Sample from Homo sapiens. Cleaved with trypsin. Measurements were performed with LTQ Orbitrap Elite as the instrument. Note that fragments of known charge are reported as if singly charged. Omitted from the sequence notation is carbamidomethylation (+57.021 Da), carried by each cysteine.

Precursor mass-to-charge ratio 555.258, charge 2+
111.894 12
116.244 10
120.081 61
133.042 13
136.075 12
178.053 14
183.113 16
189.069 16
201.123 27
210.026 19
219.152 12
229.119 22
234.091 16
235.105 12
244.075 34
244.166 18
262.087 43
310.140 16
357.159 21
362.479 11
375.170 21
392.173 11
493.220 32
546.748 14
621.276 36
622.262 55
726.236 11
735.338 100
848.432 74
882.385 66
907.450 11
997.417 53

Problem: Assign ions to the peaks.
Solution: a1 at 133.04; a2 at 234.09; b2-H2O at 244.08; b2 at 262.09; b3-H2O at 357.16; b3 at 375.17; y3 at 392.17; y4 at 493.22; precursor-NH3++ at 546.75; y5 at 622.26; y7 at 848.43

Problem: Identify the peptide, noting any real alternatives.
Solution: CTLLETCGR
Estimated confidence: high

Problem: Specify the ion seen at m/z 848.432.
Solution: Ion: y7. m/z: 848.432. Corresponds to the last 7 residues (LLETCGR), charge 1+.